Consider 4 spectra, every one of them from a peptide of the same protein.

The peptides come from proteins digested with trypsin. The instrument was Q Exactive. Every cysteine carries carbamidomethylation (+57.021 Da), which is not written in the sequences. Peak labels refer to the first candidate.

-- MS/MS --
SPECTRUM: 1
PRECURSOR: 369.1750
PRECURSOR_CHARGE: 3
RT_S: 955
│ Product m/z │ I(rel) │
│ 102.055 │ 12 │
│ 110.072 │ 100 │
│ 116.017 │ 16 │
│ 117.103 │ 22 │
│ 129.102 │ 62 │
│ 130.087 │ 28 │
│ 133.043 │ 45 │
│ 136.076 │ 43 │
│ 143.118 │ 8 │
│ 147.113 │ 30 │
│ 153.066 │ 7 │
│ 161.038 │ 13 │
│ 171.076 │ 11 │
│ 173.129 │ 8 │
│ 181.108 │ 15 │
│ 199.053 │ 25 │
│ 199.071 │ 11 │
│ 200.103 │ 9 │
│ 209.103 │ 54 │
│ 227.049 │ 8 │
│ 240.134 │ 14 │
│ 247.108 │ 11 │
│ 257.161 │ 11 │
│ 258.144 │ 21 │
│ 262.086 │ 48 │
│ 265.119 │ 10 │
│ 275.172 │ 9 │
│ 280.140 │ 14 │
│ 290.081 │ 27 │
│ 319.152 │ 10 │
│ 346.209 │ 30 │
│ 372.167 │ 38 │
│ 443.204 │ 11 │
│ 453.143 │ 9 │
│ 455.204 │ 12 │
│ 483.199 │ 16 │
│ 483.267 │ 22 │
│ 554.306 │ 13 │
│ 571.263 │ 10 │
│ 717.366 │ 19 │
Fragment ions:
147.113,y1 +K
275.172,y2 +Q
346.209,y3 +A
483.267,y4 +H
554.306,y5 +A
717.366,y6 +Y
129.102,y1-18
130.087,y1-17
257.161,y2-18
258.144,y2-17
280.140,int(AHA)
372.167,int(YAH)
443.204,int(YAHA)
453.143,int(CEY)
102.055,E immonium
110.072,H immonium
133.043,C(cam) immonium
136.076,Y immonium
Ranking: {"VCEYAHAQK": "very high"}

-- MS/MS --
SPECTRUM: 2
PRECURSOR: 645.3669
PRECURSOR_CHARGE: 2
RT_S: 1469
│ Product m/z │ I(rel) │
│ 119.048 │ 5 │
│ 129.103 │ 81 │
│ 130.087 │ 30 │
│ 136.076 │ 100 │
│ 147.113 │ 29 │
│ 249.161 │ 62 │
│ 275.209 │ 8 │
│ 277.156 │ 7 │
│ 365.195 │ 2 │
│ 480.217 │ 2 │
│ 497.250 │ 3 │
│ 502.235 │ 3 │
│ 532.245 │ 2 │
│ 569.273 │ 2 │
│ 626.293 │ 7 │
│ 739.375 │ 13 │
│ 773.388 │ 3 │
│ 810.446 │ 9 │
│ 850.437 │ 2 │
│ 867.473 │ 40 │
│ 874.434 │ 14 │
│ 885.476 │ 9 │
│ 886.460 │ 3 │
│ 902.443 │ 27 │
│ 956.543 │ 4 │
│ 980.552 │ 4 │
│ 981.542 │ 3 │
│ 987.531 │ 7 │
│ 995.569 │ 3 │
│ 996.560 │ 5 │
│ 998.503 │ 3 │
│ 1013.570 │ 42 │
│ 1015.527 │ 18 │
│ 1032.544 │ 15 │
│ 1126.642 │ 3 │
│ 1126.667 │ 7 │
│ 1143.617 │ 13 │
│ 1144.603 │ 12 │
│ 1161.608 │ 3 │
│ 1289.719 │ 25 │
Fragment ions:
147.113,y1 +K
275.209,y2 +K
956.543,y8
1013.570,y9 +G
1126.667,y10 +L
277.156,b2 +YL
773.388,b7
902.443,b8 +E
1015.527,b9 +L
1143.617,b10 +K
129.103,y1-18
130.087,y1-17
995.569,y9-18
996.560,y9-17
998.503,b9-17
249.161,a2
987.531,a9
1289.719,parent
569.273,int(PARDE)
136.076,Y immonium
Ranking: {"YLGPARDELKK": "very high"}

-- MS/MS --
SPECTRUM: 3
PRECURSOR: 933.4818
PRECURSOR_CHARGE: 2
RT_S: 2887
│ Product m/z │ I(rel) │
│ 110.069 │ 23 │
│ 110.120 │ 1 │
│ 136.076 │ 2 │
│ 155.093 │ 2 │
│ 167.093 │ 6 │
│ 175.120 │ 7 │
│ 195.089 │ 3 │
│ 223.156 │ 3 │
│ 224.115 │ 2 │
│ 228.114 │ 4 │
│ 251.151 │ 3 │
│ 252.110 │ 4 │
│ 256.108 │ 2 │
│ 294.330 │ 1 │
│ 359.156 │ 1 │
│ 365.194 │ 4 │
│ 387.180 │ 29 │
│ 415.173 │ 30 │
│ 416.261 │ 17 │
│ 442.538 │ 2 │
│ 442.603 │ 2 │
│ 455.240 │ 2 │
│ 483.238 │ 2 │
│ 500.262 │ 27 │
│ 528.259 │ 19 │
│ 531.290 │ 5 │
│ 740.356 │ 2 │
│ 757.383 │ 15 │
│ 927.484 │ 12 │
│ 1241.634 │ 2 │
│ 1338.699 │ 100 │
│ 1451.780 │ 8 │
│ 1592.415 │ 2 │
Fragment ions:
175.120,y1 +R
416.261,y3 +QL
531.290,y4 +D
757.383,y6 +PE
927.484,y8 +GI
1241.634,y11 +NSI
1338.699,y12 +P
1451.780,y13 +L
415.173,b4
528.259,b5 +L
740.356,y6-17
455.240,y8-18^2
387.180,a4
500.262,a5
167.093,int(GH-28)
195.089,int(GH)
223.156,int(HL-28)
251.151,int(HL)
252.110,int(GGH)
365.194,int(GGHL)
110.069,H immonium
136.076,Y immonium
Ranking: {"YGGHLPNSIGIPEDQLR": "very high"}

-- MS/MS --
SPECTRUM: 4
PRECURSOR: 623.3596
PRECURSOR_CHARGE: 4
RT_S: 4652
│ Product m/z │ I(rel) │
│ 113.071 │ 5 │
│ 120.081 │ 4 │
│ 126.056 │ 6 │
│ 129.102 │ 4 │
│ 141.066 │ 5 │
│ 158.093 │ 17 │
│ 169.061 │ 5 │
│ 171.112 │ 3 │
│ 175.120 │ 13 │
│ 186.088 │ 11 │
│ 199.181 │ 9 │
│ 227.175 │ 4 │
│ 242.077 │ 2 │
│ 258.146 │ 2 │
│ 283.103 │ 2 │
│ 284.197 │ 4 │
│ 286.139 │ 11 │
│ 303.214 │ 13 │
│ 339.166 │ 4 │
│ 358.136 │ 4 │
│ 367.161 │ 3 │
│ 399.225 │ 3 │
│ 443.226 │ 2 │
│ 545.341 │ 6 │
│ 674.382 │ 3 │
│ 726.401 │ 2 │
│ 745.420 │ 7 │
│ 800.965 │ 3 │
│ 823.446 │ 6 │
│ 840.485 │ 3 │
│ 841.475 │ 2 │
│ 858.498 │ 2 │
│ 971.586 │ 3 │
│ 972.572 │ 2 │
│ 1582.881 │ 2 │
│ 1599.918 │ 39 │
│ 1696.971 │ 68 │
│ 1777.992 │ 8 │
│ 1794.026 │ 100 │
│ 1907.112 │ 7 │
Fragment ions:
175.120,y1 +R
303.214,y2 +K
545.341,y4 +IE
674.382,y5 +E
745.420,y6 +A
858.498,y7 +L
971.586,y8 +I
1599.918,y13
1696.971,y14 +P
1794.026,y15 +P
1907.112,y16 +I
186.088,b2 +NA
358.136,b4 +DG
840.485,y7-18
841.475,y7-17
1582.881,y13-17
169.061,b2-17
283.103,b3-18
158.093,a2
171.112,int(GI)
199.181,int(IL-28)
227.175,int(IL)
258.146,int(EK)
284.197,int(GIL)
286.139,int(DGI)
399.225,int(DGIL)
120.081,F immonium
Ranking: {"NADGILIPPPLRFDILAEIEKR": "very high"}

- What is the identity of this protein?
  Class II fructose-1,6-bisphosphate aldolase (fba, A0A0B7GVL6, Treponema phagedenis).

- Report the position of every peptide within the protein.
  VCEYAHAQK (131-139), NADGILIPPPLRFDILAEIEKR (204-225), YGGHLPNSIGIPEDQLR (250-266), YLGPARDELKK (306-316).

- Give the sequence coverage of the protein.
  59 of 332 amino acid residues (18%).